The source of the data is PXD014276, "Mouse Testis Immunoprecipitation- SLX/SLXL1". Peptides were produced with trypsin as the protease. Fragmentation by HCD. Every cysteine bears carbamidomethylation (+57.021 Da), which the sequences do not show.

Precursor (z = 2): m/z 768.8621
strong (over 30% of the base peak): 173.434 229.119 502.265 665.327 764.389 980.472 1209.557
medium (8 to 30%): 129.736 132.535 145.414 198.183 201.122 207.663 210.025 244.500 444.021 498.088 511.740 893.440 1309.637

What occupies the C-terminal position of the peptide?
Arginine, R.

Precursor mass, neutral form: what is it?
Multiplying (m/z − 1.00728) by 2 gives a neutral mass of 1535.710 Da.

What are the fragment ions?
502.265 -> y4, 665.327 -> y5, 764.389 -> y6, 893.440 -> y7, 980.472 -> y8, 1209.557 -> y10, 229.119 -> b2, 201.122 -> a2

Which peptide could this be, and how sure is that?
VEVNDSEVYPTER (99%)

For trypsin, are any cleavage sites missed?
It has none.

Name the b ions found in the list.
b2.